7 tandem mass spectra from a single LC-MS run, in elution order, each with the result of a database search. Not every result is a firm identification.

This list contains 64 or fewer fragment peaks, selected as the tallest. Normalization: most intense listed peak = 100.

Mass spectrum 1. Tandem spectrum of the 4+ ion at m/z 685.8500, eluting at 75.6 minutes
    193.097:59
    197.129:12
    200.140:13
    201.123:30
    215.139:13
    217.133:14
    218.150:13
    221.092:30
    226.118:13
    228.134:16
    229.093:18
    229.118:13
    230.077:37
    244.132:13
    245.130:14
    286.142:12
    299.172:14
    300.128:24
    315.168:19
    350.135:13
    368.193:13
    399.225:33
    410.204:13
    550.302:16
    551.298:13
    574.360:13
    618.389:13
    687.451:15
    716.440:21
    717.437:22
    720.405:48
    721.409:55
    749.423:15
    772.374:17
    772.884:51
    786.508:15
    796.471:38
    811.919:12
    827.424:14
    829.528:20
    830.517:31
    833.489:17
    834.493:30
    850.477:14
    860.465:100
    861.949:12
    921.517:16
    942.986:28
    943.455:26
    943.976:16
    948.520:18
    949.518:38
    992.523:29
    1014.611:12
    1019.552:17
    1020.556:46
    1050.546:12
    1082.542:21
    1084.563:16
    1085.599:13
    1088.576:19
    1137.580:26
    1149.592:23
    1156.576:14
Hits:
  DKVWWGPVNIPFESEKFDALYAK at M+1 0.75
Identified fragments:
    193.097:59 "?"
    197.129:12 "?"
    200.140:13 "y2-18"
    201.123:30 "y2-17"
    215.139:13 "?"
    217.133:14 "?"
    218.150:13 "y2"
    221.092:30 "?"
    226.118:13 "b2-18"
    228.134:16 "?"
    229.093:18 "?"
    229.118:13 "?"
    230.077:37 "?"
    244.132:13 "b2"
    245.130:14 "?"
    286.142:12 "?"
    299.172:14 "?"
    300.128:24 "?"
    315.168:19 "?"
    350.135:13 "?"
    368.193:13 "?"
    399.225:33 "?"
    410.204:13 "?"
    550.302:16 "?"
    551.298:13 "?"
    574.360:13 "?"
    618.389:13 "?"
    687.451:15 "?"
    716.440:21 "?"
    717.437:22 "?"
    720.405:48 "?"
    721.409:55 "?"
    749.423:15 "?"
    772.374:17 "b6"
    772.884:51 "y13(2+)"
    786.508:15 "?"
    796.471:38 "?"
    811.919:12 "?"
    827.424:14 "y7"
    829.528:20 "?"
    830.517:31 "?"
    833.489:17 "?"
    834.493:30 "?"
    850.477:14 "?"
    860.465:100 "?"
    861.949:12 "?"
    921.517:16 "?"
    942.986:28 "?"
    943.455:26 "?"
    943.976:16 "?"
    948.520:18 "?"
    949.518:38 "?"
    992.523:29 "?"
    1014.611:12 "?"
    1019.552:17 "?"
    1020.556:46 "?"
    1050.546:12 "?"
    1082.542:21 "b9"
    1084.563:16 "y9"
    1085.599:13 "?"
    1088.576:19 "?"
    1137.580:26 "?"
    1149.592:23 "?"
    1156.576:14 "?"

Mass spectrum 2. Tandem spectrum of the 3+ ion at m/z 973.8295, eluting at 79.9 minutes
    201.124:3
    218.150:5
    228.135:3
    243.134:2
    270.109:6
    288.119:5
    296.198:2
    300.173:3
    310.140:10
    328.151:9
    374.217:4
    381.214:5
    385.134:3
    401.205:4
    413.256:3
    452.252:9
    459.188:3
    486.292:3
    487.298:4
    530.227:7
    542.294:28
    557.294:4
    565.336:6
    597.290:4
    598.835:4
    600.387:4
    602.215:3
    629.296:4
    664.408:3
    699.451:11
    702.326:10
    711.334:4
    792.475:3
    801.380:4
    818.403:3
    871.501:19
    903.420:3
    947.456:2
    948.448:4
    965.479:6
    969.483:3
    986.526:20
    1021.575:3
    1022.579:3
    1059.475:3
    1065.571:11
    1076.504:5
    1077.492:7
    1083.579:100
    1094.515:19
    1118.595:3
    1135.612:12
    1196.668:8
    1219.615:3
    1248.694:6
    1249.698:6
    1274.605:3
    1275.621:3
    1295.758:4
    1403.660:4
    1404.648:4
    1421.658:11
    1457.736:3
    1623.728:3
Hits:
  VTLNEGGFFEPTEMAVLPN(+0.98)GDVLIAQR at M+1 0.90
Identified fragments:
    201.124:3 "b2"
    218.150:5 "?"
    228.135:3 "int. LN"
    243.134:2 "?"
    270.109:6 "int. PN(+0.98)G"
    288.119:5 "?"
    296.198:2 "b3-18"
    300.173:3 "?"
    310.140:10 "int. EPT-18"
    328.151:9 "int. EPT"
    374.217:4 "y3"
    381.214:5 "?"
    385.134:3 "int. PN(+0.98)GD"
    401.205:4 "?"
    413.256:3 "?"
    452.252:9 "?"
    459.188:3 "int. PTEM"
    486.292:3 "?"
    487.298:4 "y4"
    530.227:7 "int. PTEMA"
    542.294:28 "y10(2+)"
    557.294:4 "b5"
    565.336:6 "?"
    597.290:4 "b6-17"
    598.835:4 "y11(2+)"
    600.387:4 "y5"
    602.215:3 "?"
    629.296:4 "int. PTEMAV"
    664.408:3 "?"
    699.451:11 "y6"
    702.326:10 "?"
    711.334:4 "?"
    792.475:3 "?"
    801.380:4 "b8-17"
    818.403:3 "b8"
    871.501:19 "y8"
    903.420:3 "?"
    947.456:2 "b9-18"
    948.448:4 "b9-17"
    965.479:6 "b9"
    969.483:3 "?"
    986.526:20 "y9"
    1021.575:3 "?"
    1022.579:3 "?"
    1059.475:3 "?"
    1065.571:11 "y10-18"
    1076.504:5 "b10-18"
    1077.492:7 "b10-17"
    1083.579:100 "y10"
    1094.515:19 "b10"
    1118.595:3 "?"
    1135.612:12 "?"
    1196.668:8 "y11"
    1219.615:3 "?"
    1248.694:6 "?"
    1249.698:6 "?"
    1274.605:3 "b12-18"
    1275.621:3 "?"
    1295.758:4 "?"
    1403.660:4 "b13-18"
    1404.648:4 "?"
    1421.658:11 "b13"
    1457.736:3 "?"
    1623.728:3 "b15"

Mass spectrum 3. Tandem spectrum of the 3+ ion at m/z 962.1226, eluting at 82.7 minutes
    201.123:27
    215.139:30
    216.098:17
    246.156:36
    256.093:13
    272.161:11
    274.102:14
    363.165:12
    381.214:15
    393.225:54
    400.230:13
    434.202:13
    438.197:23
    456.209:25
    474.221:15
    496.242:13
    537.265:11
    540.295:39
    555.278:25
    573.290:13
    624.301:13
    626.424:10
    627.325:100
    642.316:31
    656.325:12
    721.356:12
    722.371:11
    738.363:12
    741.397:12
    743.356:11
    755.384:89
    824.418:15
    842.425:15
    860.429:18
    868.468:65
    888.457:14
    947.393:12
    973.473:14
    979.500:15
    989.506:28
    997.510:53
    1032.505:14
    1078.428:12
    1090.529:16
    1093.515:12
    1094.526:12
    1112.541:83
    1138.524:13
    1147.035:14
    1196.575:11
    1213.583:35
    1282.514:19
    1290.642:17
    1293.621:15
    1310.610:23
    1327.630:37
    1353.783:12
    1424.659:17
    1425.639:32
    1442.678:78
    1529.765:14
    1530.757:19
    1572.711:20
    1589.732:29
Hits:
  SLN(+0.98)SAVTSVFTNAFDNTDELQSFFAR at M+2 0.90
Identified fragments:
    201.123:27 "b2"
    215.139:30 "?"
    216.098:17 "int. TN"
    246.156:36 "y2"
    256.093:13 "int. N(+0.98)SA-18"
    272.161:11 "int. AVT"
    274.102:14 "int. N(+0.98)SA"
    363.165:12 "int. FTN"
    381.214:15 "?"
    393.225:54 "y3"
    400.230:13 "?"
    434.202:13 "int. FTNA"
    438.197:23 "?"
    456.209:25 "b5-18"
    474.221:15 "b5"
    496.242:13 "?"
    537.265:11 "?"
    540.295:39 "y4"
    555.278:25 "b6-18"
    573.290:13 "b6"
    624.301:13 "?"
    626.424:10 "?"
    627.325:100 "y5"
    642.316:31 "?"
    656.325:12 "b7-18"
    721.356:12 "?"
    722.371:11 "?"
    738.363:12 "y6-17"
    741.397:12 "?"
    743.356:11 "b8-18"
    755.384:89 "y6"
    824.418:15 "?"
    842.425:15 "b9-18"
    860.429:18 "b9"
    868.468:65 "y7"
    888.457:14 "?"
    947.393:12 "?"
    973.473:14 "?"
    979.500:15 "y8-18"
    989.506:28 "b10-18"
    997.510:53 "y8"
    1032.505:14 "?"
    1078.428:12 "?"
    1090.529:16 "b11-18"
    1093.515:12 "?"
    1094.526:12 "y9-18"
    1112.541:83 "y9"
    1138.524:13 "?"
    1147.035:14 "y20-17(2+)"
    1196.575:11 "?"
    1213.583:35 "y10"
    1282.514:19 "?"
    1290.642:17 "?"
    1293.621:15 "b13"
    1310.610:23 "y11-17"
    1327.630:37 "y11"
    1353.783:12 "?"
    1424.659:17 "y12-18"
    1425.639:32 "y12-17"
    1442.678:78 "?"
    1529.765:14 "?"
    1530.757:19 "?"
    1572.711:20 "y13-17"
    1589.732:29 "y13"

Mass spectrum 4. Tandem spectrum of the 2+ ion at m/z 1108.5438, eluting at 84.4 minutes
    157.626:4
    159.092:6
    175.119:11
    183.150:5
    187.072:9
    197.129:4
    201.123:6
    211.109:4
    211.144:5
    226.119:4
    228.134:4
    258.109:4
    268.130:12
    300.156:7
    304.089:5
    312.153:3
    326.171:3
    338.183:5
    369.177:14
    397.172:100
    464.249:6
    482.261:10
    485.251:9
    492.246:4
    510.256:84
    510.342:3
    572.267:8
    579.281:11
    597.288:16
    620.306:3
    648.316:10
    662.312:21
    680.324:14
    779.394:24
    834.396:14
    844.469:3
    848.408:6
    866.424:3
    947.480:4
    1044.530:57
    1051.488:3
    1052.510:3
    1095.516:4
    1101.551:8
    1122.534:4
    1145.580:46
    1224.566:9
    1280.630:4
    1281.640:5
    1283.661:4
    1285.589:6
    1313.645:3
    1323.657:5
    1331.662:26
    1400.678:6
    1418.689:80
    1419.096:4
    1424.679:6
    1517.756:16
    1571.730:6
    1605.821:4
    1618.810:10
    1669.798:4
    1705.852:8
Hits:
  MVDLNAFTVESAMSMIAGTAR at M+1 0.30
  LSVDIM(+15.99)NTVMNSYSNAKRR at M+1 0.10
  MVDLN(+0.98)AFTVESAMSMIAGTAR 0.05
Identified fragments under the best match:
    157.626:4 "?"
    159.092:6 "?"
    175.119:11 "y1"
    183.150:5 "?"
    187.072:9 "?"
    197.129:4 "?"
    201.123:6 "?"
    211.109:4 "?"
    211.144:5 "?"
    226.119:4 "?"
    228.134:4 "?"
    258.109:4 "?"
    268.130:12 "?"
    300.156:7 "?"
    304.089:5 "?"
    312.153:3 "?"
    326.171:3 "?"
    338.183:5 "?"
    369.177:14 "?"
    397.172:100 "?"
    464.249:6 "?"
    482.261:10 "?"
    485.251:9 "?"
    492.246:4 "?"
    510.256:84 "?"
    510.342:3 "?"
    572.267:8 "?"
    579.281:11 "?"
    597.288:16 "?"
    620.306:3 "?"
    648.316:10 "?"
    662.312:21 "y13(2+)"
    680.324:14 "?"
    779.394:24 "?"
    834.396:14 "?"
    844.469:3 "?"
    848.408:6 "?"
    866.424:3 "?"
    947.480:4 "?"
    1044.530:57 "?"
    1051.488:3 "?"
    1052.510:3 "?"
    1095.516:4 "y11"
    1101.551:8 "?"
    1122.534:4 "?"
    1145.580:46 "?"
    1224.566:9 "y12"
    1280.630:4 "?"
    1281.640:5 "?"
    1283.661:4 "?"
    1285.589:6 "?"
    1313.645:3 "?"
    1323.657:5 "y13"
    1331.662:26 "?"
    1400.678:6 "?"
    1418.689:80 "?"
    1419.096:4 "?"
    1424.679:6 "y14"
    1517.756:16 "?"
    1571.730:6 "y15"
    1605.821:4 "?"
    1618.810:10 "?"
    1669.798:4 "?"
    1705.852:8 "?"

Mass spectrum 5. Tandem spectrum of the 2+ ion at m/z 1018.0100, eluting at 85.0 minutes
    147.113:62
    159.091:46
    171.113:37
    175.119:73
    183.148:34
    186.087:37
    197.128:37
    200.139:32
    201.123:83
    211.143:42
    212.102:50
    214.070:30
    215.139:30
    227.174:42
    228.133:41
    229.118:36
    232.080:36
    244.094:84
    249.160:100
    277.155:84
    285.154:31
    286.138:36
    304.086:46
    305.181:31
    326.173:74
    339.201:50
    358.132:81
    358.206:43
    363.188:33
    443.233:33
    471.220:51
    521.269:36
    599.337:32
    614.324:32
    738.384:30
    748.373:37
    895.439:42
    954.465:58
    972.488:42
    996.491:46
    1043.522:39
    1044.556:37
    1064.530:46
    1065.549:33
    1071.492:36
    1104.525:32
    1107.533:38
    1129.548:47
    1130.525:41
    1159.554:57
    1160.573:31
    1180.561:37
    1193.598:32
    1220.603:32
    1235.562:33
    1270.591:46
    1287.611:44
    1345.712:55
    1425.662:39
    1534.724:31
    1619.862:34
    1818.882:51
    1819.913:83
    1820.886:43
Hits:
  YLLN(+0.98)GSVQYNFTSEISAK 0.70
  YLLNGSVQYNFTSEISAK at M+1 0.20
Identified fragments under the best match:
    147.113:62 "y1"
    159.091:46 "?"
    171.113:37 "?"
    175.119:73 "?"
    183.148:34 "?"
    186.087:37 "?"
    197.128:37 "?"
    200.139:32 "y2-18"
    201.123:83 "y2-17"
    211.143:42 "?"
    212.102:50 "?"
    214.070:30 "?"
    215.139:30 "?"
    227.174:42 "?"
    228.133:41 "?"
    229.118:36 "?"
    232.080:36 "?"
    244.094:84 "?"
    249.160:100 "a2"
    277.155:84 "b2"
    285.154:31 "?"
    286.138:36 "int. LN(+0.98)G"
    304.086:46 "?"
    305.181:31 "y3"
    326.173:74 "?"
    339.201:50 "?"
    358.132:81 "?"
    358.206:43 "?"
    363.188:33 "?"
    443.233:33 "?"
    471.220:51 "?"
    521.269:36 "?"
    599.337:32 "?"
    614.324:32 "?"
    738.384:30 "?"
    748.373:37 "b7"
    895.439:42 "?"
    954.465:58 "?"
    972.488:42 "?"
    996.491:46 "y9"
    1043.522:39 "?"
    1044.556:37 "?"
    1064.530:46 "?"
    1065.549:33 "?"
    1071.492:36 "?"
    1104.525:32 "?"
    1107.533:38 "?"
    1129.548:47 "?"
    1130.525:41 "?"
    1159.554:57 "y10"
    1160.573:31 "?"
    1180.561:37 "?"
    1193.598:32 "?"
    1220.603:32 "?"
    1235.562:33 "?"
    1270.591:46 "y11-17"
    1287.611:44 "y11"
    1345.712:55 "?"
    1425.662:39 "?"
    1534.724:31 "?"
    1619.862:34 "?"
    1818.882:51 "?"
    1819.913:83 "?"
    1820.886:43 "?"

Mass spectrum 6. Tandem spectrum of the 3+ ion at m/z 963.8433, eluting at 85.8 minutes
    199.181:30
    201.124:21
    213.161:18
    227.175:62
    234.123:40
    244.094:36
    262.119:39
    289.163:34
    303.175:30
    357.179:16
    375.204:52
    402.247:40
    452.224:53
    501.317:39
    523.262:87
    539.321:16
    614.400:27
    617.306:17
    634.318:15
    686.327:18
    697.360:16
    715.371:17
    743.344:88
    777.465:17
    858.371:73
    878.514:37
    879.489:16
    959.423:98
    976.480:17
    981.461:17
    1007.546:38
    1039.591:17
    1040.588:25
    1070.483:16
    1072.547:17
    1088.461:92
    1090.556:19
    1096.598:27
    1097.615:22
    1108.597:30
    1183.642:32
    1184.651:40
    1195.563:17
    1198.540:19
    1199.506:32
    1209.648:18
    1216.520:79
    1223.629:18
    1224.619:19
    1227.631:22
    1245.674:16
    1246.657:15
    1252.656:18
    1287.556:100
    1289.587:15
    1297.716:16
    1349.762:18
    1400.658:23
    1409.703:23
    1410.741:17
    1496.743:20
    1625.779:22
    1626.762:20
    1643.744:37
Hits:
  LIIPAGTVIN(+0.98)ATVESGDETETYIVVQR 0.55
  LIIPAGTVINATVESGDETETYIVVQR at M+1 0.35
Identified fragments under the best match:
    199.181:30 "a2"
    201.124:21 "?"
    213.161:18 "?"
    227.175:62 "b2"
    234.123:40 "?"
    244.094:36 "?"
    262.119:39 "?"
    289.163:34 "?"
    303.175:30 "y2"
    357.179:16 "?"
    375.204:52 "?"
    402.247:40 "y3"
    452.224:53 "?"
    501.317:39 "y4"
    523.262:87 "?"
    539.321:16 "int. PAGTVI"
    614.400:27 "y5"
    617.306:17 "?"
    634.318:15 "?"
    686.327:18 "?"
    697.360:16 "?"
    715.371:17 "?"
    743.344:88 "?"
    777.465:17 "y6"
    858.371:73 "?"
    878.514:37 "y7"
    879.489:16 "?"
    959.423:98 "?"
    976.480:17 "?"
    981.461:17 "?"
    1007.546:38 "y8"
    1039.591:17 "?"
    1040.588:25 "?"
    1070.483:16 "?"
    1072.547:17 "?"
    1088.461:92 "?"
    1090.556:19 "?"
    1096.598:27 "?"
    1097.615:22 "?"
    1108.597:30 "y9"
    1183.642:32 "?"
    1184.651:40 "?"
    1195.563:17 "?"
    1198.540:19 "?"
    1199.506:32 "?"
    1209.648:18 "?"
    1216.520:79 "?"
    1223.629:18 "?"
    1224.619:19 "?"
    1227.631:22 "?"
    1245.674:16 "?"
    1246.657:15 "?"
    1252.656:18 "?"
    1287.556:100 "?"
    1289.587:15 "?"
    1297.716:16 "?"
    1349.762:18 "?"
    1400.658:23 "?"
    1409.703:23 "y12"
    1410.741:17 "?"
    1496.743:20 "y13"
    1625.779:22 "y14"
    1626.762:20 "?"
    1643.744:37 "?"

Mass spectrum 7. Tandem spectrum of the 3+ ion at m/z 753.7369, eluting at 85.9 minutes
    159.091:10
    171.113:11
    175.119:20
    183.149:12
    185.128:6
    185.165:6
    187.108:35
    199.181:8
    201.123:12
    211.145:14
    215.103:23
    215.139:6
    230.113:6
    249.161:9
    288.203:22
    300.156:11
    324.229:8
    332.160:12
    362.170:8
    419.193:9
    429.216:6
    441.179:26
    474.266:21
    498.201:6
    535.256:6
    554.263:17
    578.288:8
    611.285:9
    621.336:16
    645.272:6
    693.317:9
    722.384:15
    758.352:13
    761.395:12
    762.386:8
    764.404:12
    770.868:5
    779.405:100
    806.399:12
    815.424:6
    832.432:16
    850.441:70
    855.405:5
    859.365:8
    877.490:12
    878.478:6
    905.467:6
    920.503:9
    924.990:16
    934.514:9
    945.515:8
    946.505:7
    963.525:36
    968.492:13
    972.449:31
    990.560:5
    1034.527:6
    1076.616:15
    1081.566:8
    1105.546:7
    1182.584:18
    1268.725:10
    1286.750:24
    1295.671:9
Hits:
  DVFGPPMDIPIILAGTFGELR at M+1 0.99
Identified fragments:
    159.091:10 "?"
    171.113:11 "?"
    175.119:20 "y1"
    183.149:12 "int. IP-28"
    185.128:6 "int. LA"
    185.165:6 "?"
    187.108:35 "a2"
    199.181:8 "?"
    201.123:12 "?"
    211.145:14 "int. IP"
    215.103:23 "b2"
    215.139:6 "?"
    230.113:6 "int. AGT"
    249.161:9 "?"
    288.203:22 "y2"
    300.156:11 "int. GEL"
    324.229:8 "int. IPI"
    332.160:12 "?"
    362.170:8 "b3"
    419.193:9 "b4"
    429.216:6 "?"
    441.179:26 "int. PPMD"
    474.266:21 "y4"
    498.201:6 "?"
    535.256:6 "?"
    554.263:17 "int. PPMDI"
    578.288:8 "?"
    611.285:9 "?"
    621.336:16 "y5"
    645.272:6 "?"
    693.317:9 "?"
    722.384:15 "y6"
    758.352:13 "?"
    761.395:12 "y7-18"
    762.386:8 "y7-17"
    764.404:12 "?"
    770.868:5 "?"
    779.405:100 "y7"
    806.399:12 "?"
    815.424:6 "?"
    832.432:16 "y8-18"
    850.441:70 "y8"
    855.405:5 "?"
    859.365:8 "b8"
    877.490:12 "?"
    878.478:6 "?"
    905.467:6 "?"
    920.503:9 "y17(2+)"
    924.990:16 "?"
    934.514:9 "?"
    945.515:8 "y9-18"
    946.505:7 "y9-17"
    963.525:36 "y9"
    968.492:13 "?"
    972.449:31 "b9"
    990.560:5 "?"
    1034.527:6 "?"
    1076.616:15 "y10"
    1081.566:8 "?"
    1105.546:7 "?"
    1182.584:18 "b11"
    1268.725:10 "y12-18"
    1286.750:24 "y12"
    1295.671:9 "b12"

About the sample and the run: The sample comes from Maribacter sp. MAR_2009_72. Peptides were produced with trypsin as the protease. Recorded with HCD fragmentation (instrument: Q Exactive HF).